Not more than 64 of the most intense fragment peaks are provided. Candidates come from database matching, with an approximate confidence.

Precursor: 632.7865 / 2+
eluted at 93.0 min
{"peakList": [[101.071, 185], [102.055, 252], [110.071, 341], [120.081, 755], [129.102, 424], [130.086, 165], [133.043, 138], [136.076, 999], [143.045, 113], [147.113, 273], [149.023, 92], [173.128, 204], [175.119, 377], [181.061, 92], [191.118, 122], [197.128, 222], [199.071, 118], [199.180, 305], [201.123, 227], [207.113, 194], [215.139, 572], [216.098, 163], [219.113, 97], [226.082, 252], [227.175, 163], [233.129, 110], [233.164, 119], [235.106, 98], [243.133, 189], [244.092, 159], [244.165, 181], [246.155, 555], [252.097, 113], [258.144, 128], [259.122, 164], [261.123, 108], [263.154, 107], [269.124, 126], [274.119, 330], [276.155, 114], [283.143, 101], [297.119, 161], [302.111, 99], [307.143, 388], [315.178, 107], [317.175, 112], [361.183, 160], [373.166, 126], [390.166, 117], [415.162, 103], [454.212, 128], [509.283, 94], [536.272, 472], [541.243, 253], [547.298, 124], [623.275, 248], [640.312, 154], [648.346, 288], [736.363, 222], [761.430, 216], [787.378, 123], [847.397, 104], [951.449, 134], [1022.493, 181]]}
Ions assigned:
- y1, 147.11
- y2, 307.14
- y3, 454.21
- y4, 541.24
- y5, 640.31
- y6, 787.38
- b2, 244.09
- y1-18, 129.10
- y1-17, 130.09
- b2-18, 226.08
- b3-18, 297.12
- a1, 102.06
- a2, 216.10
- imm F, 120.08
- imm C(cam), 133.04
- imm Y, 136.08
Sequence: ENAYFVSFC(+57.02)K, secure
Formula: C58H81N13O17S; Calculated monoisotopic mass: 1263.5594 Da; Mass error: -0.8 ppm; Matched intensity: 35%; Cleavages seen: 7 of 9; Observed mass: 1263.558 Da; Residues whose order the peaks leave open: E1-N2, A3-Y4
Another precursor seems to contribute: ELASQIFDDAR (2+, m/z 632.81): y1 175.12, b2 243.13, y2 246.16, y3 361.18, y5 623.28, y6 736.36, y8 951.45, y9 1022.49

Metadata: Organism(s): Schistosoma mansoni. The sample: material: male head; time: adult, 45 days after mouse infection; sex: male. Digestion enzyme: trypsin.